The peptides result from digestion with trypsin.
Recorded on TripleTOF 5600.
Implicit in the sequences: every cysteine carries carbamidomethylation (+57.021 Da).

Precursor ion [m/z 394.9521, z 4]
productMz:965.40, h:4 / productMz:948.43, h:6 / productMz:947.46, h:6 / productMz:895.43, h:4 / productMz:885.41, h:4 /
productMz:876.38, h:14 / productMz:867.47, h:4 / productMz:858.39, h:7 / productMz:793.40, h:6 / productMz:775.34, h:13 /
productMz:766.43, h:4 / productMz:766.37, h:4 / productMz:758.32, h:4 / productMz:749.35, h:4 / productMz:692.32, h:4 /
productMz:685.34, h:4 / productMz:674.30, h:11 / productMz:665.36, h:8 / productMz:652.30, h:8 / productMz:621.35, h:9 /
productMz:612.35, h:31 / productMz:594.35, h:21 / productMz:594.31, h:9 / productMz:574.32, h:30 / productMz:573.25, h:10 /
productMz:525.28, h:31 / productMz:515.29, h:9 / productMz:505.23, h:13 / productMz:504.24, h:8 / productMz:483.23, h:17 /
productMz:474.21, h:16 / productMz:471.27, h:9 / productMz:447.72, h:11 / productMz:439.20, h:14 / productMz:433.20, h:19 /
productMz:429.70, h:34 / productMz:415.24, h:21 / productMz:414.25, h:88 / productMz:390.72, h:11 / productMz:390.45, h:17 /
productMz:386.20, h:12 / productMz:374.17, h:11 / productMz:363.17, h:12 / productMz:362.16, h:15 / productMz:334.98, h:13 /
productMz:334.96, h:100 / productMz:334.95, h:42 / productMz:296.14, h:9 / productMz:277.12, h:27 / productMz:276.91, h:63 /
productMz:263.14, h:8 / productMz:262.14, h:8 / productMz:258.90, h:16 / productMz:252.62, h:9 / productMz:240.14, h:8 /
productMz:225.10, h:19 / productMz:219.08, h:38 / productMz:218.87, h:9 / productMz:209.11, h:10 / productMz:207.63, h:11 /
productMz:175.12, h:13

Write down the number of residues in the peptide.
The peptide is 16 residues long.

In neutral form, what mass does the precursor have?
1575.779 Da, obtained as 4 × (m/z − 1.00728).

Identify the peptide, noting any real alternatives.
* SHHAASTTTAPTPAAR (0.99)

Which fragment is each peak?
mz,ion
175.12,y1
414.25,y4
207.63,y4 2+
515.29,y5
612.35,y6
225.10,b2
362.16,b3
433.20,b4
504.24,b5
252.62,b5 2+
296.14,b6 2+
692.32,b7
483.23,b10 2+
766.43,y8-H2O
867.47,y9-H2O
390.45,precursor-H2O 4+
240.14,internal PAA

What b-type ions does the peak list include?
b2, b3, b4, b5, b6, b7 and b10.